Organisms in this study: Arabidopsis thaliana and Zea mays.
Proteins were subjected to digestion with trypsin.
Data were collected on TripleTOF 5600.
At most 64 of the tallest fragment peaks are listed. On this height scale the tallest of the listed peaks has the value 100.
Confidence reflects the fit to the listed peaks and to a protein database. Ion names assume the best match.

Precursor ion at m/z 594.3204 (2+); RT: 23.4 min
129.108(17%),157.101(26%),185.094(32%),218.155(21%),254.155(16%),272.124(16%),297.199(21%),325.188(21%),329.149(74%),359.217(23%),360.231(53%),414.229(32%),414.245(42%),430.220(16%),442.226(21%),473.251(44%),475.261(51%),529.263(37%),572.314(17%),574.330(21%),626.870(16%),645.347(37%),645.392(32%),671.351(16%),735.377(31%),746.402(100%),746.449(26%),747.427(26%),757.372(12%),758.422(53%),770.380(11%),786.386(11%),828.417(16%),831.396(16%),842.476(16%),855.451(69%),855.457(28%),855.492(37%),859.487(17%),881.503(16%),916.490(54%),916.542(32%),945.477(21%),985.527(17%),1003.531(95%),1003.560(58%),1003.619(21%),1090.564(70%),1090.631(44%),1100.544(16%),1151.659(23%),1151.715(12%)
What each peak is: 218.16: y2+ +AK | 360.23: y4+ +AA | 475.26: y5+ +D | 574.33: y6+ +V | 645.35: y7+ +A | 746.40: y8+ +T | 859.49: y9+ +I | 916.49: y10+ +G | 1003.53: y11+ +S | 1090.56: y12+ +S | 185.09: b2+ +PS | 272.12: b3+ +S | 329.15: b4+ +G | 442.23: b5+ +I | 828.42: b9+ | 842.48: y9-NH3+ | 985.53: y11-H2O+ | 157.10: a2+ | 414.23: a5+
Candidate sequences:
  PSSGITAVDAAAK: 99%
Monoisotopic mass: 1186.6194 Da | Error: +5.8 ppm | Share of listed intensity explained: 47% | Cleavages seen: 10 of 12 | Observed mass: 1186.626 Da